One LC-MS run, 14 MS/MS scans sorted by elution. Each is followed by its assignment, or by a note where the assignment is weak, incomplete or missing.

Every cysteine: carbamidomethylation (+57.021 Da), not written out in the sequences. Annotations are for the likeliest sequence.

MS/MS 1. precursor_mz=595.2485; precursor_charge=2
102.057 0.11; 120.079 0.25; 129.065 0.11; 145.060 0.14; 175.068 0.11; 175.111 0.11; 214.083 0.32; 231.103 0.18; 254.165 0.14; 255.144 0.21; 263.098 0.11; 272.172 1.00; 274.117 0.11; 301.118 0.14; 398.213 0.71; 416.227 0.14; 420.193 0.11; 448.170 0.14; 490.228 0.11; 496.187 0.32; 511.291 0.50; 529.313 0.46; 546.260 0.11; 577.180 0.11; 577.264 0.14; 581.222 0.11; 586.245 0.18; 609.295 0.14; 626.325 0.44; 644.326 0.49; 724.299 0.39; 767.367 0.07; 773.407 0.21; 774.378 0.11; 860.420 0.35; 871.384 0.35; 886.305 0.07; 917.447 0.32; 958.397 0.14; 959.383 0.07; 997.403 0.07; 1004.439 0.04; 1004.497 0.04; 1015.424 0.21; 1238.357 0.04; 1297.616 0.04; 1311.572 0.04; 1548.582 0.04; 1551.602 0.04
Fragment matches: y2 (272.172) | y4 (496.187) | y6 (724.299) | y7 (871.384) | y8 (958.397) | y9 (1015.424) | b6 (581.222) | y2-NH3 (255.144) | y4-H3PO4 (398.213) | y5-H3PO4 (511.291) | y6-H3PO4 (626.325) | y7-H3PO4 (773.407) | y8-H3PO4 (860.420) | y9-H3PO4 (917.447) | y9-H2O (997.403) | y10-H3PO4 (1004.497) | b3-H2O (214.083) | b4-H2O (301.118) | precursor-H3PO4²⁺ (546.260) | precursor-H2O²⁺ (586.245) | int. SG (145.060) | immonium F (120.079)
Putative peptide: SSGSFDLGS(+79.97)PR
Confidence in the match: 99%
Other contenders: -
Modified residues: phosphorylation on S9 | Theoretical neutral mass: 1188.4812 Da | Bond coverage: 7 of 10 | Order taken from the database: G8-S9, P10-R11

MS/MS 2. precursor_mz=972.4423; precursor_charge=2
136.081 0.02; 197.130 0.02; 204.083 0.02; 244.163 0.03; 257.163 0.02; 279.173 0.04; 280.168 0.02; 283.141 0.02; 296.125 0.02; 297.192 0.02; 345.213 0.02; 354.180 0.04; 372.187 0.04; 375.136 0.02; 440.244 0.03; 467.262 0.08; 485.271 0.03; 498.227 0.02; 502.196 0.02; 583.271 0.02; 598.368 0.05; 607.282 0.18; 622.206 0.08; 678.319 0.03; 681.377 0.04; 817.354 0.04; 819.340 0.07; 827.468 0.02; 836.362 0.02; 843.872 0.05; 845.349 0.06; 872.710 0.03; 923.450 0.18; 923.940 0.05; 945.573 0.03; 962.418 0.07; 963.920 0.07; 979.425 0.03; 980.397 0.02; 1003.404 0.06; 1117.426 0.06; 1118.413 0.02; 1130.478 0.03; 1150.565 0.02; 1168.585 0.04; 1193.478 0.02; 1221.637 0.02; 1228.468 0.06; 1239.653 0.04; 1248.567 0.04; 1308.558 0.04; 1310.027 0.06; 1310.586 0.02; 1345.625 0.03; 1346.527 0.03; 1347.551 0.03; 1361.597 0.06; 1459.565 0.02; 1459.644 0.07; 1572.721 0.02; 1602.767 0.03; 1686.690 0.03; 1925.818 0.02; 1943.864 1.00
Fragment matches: y2 (244.163) | y5 (607.282) | y6 (678.319) | y9 (1003.404) | y9²⁺ (502.196) | y10 (1117.426) | y12 (1346.527) | y13 (1459.644) | y14 (1572.721) | b4 (372.187) | b5 (485.271) | b8 (827.468) | y11-NH3 (1228.468) | b4-H2O (354.180) | b5-H2O (467.262) | b12-H3PO4 (1168.585) | b12-H2O (1248.567) | b13-H3PO4 (1239.653) | b16-H3PO4 (1602.767) | precursor-H3PO4²⁺ (923.450) | precursor-NH3²⁺ (963.920)
Putative peptide: AAQTIITQNS(+79.97)ASAPVS(+79.97)PK
Confidence in the match: 55%
Other contenders: AAQTIITQNSAS(+79.97)APVS(+79.97)PK, probability 30%
The doubt is over which residue is modified.

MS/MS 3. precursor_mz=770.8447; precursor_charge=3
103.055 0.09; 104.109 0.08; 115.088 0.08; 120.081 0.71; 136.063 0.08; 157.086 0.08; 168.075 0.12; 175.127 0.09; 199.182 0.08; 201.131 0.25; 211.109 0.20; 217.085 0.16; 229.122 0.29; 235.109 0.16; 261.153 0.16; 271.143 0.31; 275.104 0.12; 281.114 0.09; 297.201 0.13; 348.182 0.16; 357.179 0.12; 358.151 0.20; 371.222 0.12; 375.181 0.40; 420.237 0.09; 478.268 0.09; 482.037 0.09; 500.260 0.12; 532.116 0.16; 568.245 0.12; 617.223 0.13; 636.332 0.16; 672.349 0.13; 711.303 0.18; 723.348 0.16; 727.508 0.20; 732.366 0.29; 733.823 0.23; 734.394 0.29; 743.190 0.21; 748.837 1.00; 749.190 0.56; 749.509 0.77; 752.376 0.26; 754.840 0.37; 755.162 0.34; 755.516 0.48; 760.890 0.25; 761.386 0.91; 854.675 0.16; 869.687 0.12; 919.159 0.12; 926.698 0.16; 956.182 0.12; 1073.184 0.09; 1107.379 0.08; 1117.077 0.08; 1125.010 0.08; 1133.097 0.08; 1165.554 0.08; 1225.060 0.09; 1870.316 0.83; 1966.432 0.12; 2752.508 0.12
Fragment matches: nothing assigned
Putative peptide: unknown

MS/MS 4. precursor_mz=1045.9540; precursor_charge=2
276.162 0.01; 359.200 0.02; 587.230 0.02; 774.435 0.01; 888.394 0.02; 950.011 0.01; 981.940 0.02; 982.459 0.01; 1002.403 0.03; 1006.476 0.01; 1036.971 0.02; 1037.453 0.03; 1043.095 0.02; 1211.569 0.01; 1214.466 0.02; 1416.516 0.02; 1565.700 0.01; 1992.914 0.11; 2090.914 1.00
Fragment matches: y3 (359.200) | b8 (888.394) | b14 (1565.700) | precursor-NH3²⁺ (1037.453) | precursor (2090.914)
Putative peptide: GREDESTIEVQSFSS(+79.97)PSR
Confidence in the match: 55%
Other contenders: -

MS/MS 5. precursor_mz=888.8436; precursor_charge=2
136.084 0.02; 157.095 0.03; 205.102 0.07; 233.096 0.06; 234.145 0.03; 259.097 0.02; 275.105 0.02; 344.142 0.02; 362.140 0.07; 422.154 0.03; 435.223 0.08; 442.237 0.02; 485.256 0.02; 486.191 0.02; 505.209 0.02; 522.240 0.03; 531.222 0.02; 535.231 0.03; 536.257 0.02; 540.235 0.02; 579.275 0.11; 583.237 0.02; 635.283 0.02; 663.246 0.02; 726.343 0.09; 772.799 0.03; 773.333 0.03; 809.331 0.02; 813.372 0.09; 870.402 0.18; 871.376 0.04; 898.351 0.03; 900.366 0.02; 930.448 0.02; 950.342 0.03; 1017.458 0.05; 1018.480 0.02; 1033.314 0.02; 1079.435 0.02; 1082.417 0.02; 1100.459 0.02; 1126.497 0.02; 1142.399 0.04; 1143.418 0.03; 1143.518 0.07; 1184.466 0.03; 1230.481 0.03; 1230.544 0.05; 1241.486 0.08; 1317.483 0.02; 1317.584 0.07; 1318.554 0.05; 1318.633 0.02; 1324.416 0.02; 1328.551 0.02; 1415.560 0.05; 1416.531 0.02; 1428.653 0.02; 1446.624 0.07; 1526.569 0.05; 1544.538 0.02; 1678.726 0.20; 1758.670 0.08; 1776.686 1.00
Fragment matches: y2 (234.145) | y5 (435.223) | y7 (579.275) | y8 (726.343) | y9 (813.372) | y10 (870.402) | y11 (1017.458) | y12 (1184.466) | y13 (1241.486) | y15 (1415.560) | y16²⁺ (772.799) | b2 (233.096) | b3 (362.140) | y13-H3PO4 (1143.518) | y14-H3PO4 (1230.544) | y15-H3PO4 (1317.584) | y16-H3PO4 (1446.624) | y16-H2O (1526.569) | a2 (205.102) | precursor (1776.686)
Putative peptide: TMESSGS(+79.97)FGSFGSSGGSK
Confidence in the match: 99%
Other contenders: -
Modified residues: phosphorylation on S7 | Theoretical neutral mass: 1775.6710 Da | Bond coverage: 11 of 17 | Order taken from the database: T1-M2, G12-S13, S14-G16, S17-K18

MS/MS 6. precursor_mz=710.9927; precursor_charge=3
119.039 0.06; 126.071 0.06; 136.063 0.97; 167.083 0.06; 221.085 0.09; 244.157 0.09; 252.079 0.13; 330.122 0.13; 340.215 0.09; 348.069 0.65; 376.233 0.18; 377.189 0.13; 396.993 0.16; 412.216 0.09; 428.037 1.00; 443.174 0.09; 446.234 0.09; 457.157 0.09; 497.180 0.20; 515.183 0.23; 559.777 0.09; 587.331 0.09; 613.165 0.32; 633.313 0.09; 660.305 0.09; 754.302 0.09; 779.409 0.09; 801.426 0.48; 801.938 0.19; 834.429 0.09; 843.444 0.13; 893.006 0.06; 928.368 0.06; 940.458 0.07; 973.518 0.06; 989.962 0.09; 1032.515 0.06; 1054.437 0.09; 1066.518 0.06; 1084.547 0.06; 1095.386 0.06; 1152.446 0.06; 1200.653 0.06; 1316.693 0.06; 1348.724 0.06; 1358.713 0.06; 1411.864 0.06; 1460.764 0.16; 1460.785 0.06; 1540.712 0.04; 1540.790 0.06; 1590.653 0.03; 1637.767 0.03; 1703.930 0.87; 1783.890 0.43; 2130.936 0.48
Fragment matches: nothing assigned
Putative peptide: unassigned

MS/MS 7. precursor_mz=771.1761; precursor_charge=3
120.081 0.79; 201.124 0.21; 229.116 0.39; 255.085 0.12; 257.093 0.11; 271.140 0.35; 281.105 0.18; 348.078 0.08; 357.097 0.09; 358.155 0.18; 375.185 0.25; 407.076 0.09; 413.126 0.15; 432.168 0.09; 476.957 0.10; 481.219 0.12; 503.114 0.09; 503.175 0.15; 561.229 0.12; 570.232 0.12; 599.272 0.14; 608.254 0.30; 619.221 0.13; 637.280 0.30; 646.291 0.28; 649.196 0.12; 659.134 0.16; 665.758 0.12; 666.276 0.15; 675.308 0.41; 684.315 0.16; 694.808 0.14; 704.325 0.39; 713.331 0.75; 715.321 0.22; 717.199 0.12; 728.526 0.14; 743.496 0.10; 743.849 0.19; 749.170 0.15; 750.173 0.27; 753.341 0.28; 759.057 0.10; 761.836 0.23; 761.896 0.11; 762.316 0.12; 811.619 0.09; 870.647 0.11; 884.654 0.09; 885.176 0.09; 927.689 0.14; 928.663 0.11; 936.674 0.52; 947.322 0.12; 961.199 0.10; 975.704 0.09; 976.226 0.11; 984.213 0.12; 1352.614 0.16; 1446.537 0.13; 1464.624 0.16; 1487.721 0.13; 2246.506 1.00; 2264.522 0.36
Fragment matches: nothing assigned
Putative peptide: no confident match

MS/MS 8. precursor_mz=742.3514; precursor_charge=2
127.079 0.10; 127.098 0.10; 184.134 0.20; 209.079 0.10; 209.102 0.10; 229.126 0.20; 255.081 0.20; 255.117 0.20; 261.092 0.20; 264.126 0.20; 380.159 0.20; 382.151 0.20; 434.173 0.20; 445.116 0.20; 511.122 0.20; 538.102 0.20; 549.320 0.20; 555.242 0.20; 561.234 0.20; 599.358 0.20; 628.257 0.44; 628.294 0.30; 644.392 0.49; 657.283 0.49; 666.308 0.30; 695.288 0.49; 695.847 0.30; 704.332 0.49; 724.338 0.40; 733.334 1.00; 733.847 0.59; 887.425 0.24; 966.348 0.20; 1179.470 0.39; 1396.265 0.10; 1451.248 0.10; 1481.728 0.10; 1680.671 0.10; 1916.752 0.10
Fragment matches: nothing assigned
Putative peptide: none found

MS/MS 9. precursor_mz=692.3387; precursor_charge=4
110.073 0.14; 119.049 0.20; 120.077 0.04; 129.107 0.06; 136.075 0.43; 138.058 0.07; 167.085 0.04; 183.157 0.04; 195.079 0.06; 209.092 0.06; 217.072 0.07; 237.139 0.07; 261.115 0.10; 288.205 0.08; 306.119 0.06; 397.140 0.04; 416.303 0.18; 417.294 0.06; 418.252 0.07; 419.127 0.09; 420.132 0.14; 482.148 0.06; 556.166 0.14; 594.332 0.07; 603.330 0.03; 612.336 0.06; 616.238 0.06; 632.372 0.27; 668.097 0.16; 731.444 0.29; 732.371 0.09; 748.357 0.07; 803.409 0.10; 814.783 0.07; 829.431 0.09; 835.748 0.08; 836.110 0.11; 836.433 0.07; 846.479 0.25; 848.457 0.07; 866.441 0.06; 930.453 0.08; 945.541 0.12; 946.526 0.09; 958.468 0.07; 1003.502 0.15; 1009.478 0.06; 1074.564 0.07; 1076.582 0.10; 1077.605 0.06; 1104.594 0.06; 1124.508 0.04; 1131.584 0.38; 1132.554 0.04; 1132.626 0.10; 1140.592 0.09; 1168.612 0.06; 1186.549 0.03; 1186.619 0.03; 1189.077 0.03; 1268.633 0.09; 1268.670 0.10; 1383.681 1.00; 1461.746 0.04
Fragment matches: y3 (416.303) | y5 (632.372) | y6 (731.444) | y7 (846.479) | y8 (945.541) | y9 (1074.564) | y10 (1131.584) | y11 (1268.670) | b6 (748.357) | y7-NH3 (829.431) | y13-NH3 (1461.746) | precursor²⁺ (1383.681) | immonium H (110.073) | immonium Y (136.075)
Putative peptide: YPSM(+15.99)PRYPLS(+79.97)PLHGEVDVSEIRK
Confidence in the match: 70%
Other contenders: YPSM(+15.99)PRY(+79.97)PLSPLHGEVDVSEIRK, probability 10%; YPS(+79.97)M(+15.99)PRYPLSPLHGEVDVSEIRK, probability 5%
The doubt is over which residue is modified.

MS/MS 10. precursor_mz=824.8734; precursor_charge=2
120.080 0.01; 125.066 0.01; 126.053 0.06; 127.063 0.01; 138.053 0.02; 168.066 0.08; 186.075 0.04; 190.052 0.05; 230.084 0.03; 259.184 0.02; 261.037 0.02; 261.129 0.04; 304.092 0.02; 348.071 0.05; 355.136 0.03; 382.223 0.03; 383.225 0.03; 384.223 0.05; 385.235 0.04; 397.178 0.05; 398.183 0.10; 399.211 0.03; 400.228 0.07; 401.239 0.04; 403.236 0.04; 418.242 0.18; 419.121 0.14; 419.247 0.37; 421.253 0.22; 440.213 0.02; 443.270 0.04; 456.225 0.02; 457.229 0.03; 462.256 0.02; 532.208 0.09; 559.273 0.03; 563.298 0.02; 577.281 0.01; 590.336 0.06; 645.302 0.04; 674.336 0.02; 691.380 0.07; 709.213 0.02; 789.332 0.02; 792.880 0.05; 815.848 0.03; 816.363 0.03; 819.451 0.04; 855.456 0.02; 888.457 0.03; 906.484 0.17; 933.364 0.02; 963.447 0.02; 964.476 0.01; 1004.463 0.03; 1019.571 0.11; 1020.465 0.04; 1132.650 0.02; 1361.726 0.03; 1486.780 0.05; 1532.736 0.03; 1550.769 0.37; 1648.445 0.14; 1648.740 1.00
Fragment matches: y8 (1004.463) | y9²⁺ (559.273) | b1 (190.052) | b2 (304.092) | b3 (419.121) | b4 (532.208) | b5 (645.302) | y4-H3PO4 (443.270) | y5-H3PO4 (590.336) | y6-H3PO4 (691.380) | y7-H3PO4 (819.451) | y8-H3PO4 (906.484) | y9-H3PO4 (1019.571) | y10-H3PO4 (1132.650) | y12-H3PO4 (1361.726) | precursor-NH3²⁺ (816.363) | precursor (1648.740) | immonium F (120.080)
Putative peptide: (+42.01)-M(+15.99)NDLLSQTFS(+79.97)ARK
Confidence in the match: 98%
Other contenders: -
Modified residues: acetylation on the N-terminus, oxidation on M1 and phosphorylation on S10 | Theoretical neutral mass: 1647.7328 Da | Bond coverage: 5 of 12 | Order taken from the database: S6-K13

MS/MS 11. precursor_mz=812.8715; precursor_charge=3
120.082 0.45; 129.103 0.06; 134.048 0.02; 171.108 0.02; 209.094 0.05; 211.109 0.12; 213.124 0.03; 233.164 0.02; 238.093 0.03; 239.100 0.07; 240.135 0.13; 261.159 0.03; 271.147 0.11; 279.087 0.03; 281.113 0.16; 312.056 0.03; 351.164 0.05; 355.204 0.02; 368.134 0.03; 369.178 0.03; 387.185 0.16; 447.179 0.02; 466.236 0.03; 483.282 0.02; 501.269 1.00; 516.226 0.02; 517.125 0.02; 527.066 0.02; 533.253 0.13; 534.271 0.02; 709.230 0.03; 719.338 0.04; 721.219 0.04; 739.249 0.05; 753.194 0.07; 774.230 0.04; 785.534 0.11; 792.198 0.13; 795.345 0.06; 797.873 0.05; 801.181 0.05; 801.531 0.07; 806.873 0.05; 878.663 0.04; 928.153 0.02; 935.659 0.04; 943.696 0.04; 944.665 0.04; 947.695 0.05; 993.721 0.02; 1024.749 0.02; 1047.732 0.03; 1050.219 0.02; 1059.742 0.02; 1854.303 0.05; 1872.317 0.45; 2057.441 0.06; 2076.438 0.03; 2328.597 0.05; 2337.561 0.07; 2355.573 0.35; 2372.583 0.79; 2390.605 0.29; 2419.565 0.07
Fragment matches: nothing assigned
Putative peptide: none found

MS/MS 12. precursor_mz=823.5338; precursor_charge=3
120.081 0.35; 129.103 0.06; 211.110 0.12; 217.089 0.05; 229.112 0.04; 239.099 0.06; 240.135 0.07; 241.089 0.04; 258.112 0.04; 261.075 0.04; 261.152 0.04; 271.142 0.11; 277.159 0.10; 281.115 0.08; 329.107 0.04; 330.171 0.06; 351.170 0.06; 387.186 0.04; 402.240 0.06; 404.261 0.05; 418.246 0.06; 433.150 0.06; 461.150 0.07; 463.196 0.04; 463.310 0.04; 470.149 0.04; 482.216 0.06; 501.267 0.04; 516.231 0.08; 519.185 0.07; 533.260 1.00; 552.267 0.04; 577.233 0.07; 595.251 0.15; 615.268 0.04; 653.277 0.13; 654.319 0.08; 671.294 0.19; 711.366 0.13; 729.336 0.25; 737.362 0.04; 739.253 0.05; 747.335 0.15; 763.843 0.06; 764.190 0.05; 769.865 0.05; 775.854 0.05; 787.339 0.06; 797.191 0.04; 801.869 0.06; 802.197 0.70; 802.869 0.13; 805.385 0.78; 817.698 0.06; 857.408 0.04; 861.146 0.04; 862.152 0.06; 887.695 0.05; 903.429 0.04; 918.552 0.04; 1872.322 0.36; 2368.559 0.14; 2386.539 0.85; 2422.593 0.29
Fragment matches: nothing assigned
Putative peptide: no peptide assigned

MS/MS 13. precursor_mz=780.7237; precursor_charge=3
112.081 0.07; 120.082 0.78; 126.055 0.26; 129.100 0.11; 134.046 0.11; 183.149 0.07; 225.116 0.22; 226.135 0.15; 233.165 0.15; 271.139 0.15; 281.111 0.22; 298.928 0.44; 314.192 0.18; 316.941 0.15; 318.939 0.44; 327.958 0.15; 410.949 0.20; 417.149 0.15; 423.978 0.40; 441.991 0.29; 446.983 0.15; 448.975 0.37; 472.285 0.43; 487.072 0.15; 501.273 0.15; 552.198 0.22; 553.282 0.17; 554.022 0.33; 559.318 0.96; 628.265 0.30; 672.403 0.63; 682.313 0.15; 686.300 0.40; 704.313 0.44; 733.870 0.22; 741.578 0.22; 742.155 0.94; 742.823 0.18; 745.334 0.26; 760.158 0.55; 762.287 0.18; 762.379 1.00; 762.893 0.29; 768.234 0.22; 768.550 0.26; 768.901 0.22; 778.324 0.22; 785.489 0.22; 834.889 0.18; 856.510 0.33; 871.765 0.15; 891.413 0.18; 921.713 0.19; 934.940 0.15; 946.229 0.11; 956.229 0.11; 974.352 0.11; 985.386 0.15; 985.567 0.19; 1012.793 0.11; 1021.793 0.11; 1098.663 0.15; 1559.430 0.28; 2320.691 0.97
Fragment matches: y4 (472.285) | y5 (559.318) | y6 (672.403) | y7 (785.489) | y8 (856.510) | y9 (985.567) | y10 (1098.663) | b4 (552.198) | b12²⁺ (742.823) | b13²⁺ (778.324) | b14²⁺ (834.889) | b15²⁺ (891.413) | b16²⁺ (934.940)
Putative peptide: QLET(+79.97)VKSSECLEALLSPSIR
Confidence in the match: 60%
Other contenders: QLETVKS(+79.97)SECLEALLSPSIR, probability 20%; QLETVKSS(+79.97)ECLEALLSPSIR, probability 10%
The doubt is over which residue is modified.

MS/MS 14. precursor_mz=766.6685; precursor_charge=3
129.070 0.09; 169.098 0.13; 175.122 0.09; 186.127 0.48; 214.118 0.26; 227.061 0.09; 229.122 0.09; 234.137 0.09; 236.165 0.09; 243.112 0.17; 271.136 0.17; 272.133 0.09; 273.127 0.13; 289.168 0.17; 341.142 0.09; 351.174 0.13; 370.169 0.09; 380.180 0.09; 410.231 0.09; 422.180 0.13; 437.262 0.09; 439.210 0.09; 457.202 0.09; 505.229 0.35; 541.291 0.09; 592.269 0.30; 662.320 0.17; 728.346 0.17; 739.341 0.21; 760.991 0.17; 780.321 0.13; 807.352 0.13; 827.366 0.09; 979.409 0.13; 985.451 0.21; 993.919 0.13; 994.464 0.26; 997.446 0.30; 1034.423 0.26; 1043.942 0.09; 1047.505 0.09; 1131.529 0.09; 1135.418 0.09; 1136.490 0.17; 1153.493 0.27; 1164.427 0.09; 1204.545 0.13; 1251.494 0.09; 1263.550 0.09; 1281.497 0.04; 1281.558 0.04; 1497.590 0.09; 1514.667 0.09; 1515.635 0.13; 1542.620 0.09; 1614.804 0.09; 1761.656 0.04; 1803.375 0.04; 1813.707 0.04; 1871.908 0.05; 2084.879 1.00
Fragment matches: y1 (175.122) | y4 (505.229) | y5 (592.269) | y6 (739.341) | y6²⁺ (370.169) | y10 (1164.427) | y19 (2084.879) | b2 (214.118) | b3 (271.136) | b15²⁺ (780.321) | y2-NH3 (272.133) | y9-H3PO4 (979.409) | y11-H3PO4 (1153.493) | y12-H3PO4 (1281.558) | y19-NH3²⁺ (1034.423) | b15-NH3 (1542.620) | a2 (186.127) | precursor-NH3³⁺ (760.991) | int. VNH (351.174)
Putative peptide: NVGANIVNHQSSGNS(+79.97)FSSENR
Confidence in the match: 50%
Other contenders: NVGANIVNHQSS(+79.97)GNSFSSENR, probability 45%
The doubt is over which residue is modified.

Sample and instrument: The study looks for phosphoproteins that act downstream of SnRK2 protein kinases in abscisic acid (ABA) signalling in the moss Physcomitrella patens. Phosphoproteomes of a SnRK2 quadruple knockout mutant were measured by label-free LC-MS/MS, presumably alongside wild type. Conditions of this sample: organism: Physcomitrella patens. The proteins were cleaved with trypsin. For these measurements the instrument was TripleTOF 5600.